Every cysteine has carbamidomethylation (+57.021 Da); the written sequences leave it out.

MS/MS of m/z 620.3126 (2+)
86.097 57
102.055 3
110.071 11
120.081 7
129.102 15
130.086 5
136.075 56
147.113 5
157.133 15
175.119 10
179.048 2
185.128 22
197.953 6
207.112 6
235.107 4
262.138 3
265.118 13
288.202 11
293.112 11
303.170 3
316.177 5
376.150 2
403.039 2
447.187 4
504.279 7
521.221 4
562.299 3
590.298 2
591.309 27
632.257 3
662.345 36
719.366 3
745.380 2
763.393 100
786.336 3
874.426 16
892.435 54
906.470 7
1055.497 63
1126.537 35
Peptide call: IAYETASSELR
Estimated probability: 0.99
PTMs: none
Monoisotopic mass: 1238.6143 Da
Share of listed intensity explained: 85%
Bonds covered: 9 of 10
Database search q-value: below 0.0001
Order not fixed by the main ion series: S8-E9
What each peak is: 175.119 y1 | 288.202 y2 | 504.279 y4 | 591.309 y5 | 662.345 y6 | 763.393 y7 | 892.435 y8 | 1055.497 y9 | 1126.537 y10 | 185.128 b2 | 745.380 y7-H2O | 874.426 y8-H2O | 157.133 a2 | 207.112 internal AY-CO | 235.107 internal AY | 265.118 internal YE-CO | 293.112 internal YE | 86.097 L/I immonium | 102.055 E immonium | 136.075 Y immonium

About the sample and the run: The origin of the sample is Schistosoma mansoni. Sample conditions: material: esophageal fragment of adult worm; time: adult, 45 days after mouse infection. The protease here was trypsin. Instrument | Q Exactive HF.